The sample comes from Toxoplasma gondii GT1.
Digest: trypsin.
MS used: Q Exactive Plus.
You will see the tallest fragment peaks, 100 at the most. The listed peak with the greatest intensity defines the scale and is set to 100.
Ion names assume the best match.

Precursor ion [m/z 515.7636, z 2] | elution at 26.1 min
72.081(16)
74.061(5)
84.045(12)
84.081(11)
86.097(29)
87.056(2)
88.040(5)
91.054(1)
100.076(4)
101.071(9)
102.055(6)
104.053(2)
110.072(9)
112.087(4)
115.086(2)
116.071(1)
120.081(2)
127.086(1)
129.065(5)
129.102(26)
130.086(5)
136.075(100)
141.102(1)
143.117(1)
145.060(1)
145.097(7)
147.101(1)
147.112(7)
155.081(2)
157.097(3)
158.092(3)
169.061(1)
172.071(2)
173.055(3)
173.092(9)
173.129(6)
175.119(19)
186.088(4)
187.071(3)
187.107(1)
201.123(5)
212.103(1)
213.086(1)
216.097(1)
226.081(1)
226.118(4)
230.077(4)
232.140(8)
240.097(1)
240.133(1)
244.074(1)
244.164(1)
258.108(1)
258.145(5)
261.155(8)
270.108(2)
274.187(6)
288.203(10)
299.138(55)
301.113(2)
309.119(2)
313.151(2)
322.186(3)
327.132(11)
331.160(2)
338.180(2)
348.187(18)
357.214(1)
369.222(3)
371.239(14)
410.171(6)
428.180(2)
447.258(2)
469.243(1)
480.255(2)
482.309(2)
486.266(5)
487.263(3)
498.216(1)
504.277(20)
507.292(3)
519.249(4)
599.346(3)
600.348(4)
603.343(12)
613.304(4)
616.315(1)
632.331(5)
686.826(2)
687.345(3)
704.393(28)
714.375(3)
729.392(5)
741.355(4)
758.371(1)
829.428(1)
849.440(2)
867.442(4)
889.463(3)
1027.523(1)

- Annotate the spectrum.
    72.081 immonium V
  74.061 immonium T
  84.081 immonium K-NH3
  87.056 immonium N
  129.102 y(1)-H2O
  130.086 y(1)-NH3
  136.075 immonium Y
  147.112 y(1)
  157.097 int VG
  173.129 int TV-CO
  187.107 int VS
  201.123 int TV
  240.133 int TVG-H2O
  258.145 int TVG
  261.155 y(2)
  299.138 a(2)
  309.119 b(2)-H2O
  327.132 b(2)
  331.160 y(3)-NH3
  348.187 y(3)
  357.214 int TVGV
  410.171 b(3)-H2O
  428.180 b(3)
  447.258 y(4)
  486.266 y(5)-H2O
  504.277 y(5)
  603.343 y(6)
  704.393 y(7)
  849.440 y(8)-H2O

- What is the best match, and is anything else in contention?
  YYTVGVSNK
Confidence: 0.99